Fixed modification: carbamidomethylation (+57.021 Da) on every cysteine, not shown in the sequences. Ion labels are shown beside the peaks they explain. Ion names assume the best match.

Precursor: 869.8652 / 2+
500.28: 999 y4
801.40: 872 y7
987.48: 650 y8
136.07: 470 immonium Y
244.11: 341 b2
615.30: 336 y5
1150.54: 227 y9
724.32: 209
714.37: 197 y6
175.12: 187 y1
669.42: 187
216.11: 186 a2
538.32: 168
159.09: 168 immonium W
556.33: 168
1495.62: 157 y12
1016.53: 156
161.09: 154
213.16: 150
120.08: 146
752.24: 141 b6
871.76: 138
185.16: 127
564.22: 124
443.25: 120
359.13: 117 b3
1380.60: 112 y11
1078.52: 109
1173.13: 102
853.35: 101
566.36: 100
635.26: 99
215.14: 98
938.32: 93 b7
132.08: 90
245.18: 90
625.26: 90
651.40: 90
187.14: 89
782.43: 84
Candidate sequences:
* GWDDDYWSVDPLDR	near certain
Modified residues: none | Chemical formula: C78H103N19O27 | Source protein: Gelsolin (GSN, P06396) | Organism: Homo sapiens | Cleavage: one end was not made by the enzyme

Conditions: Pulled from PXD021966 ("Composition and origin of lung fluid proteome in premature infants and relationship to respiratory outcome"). Derived from Homo sapiens. The digestion used trypsin. Data were collected with HCD fragmentation on Q Exactive.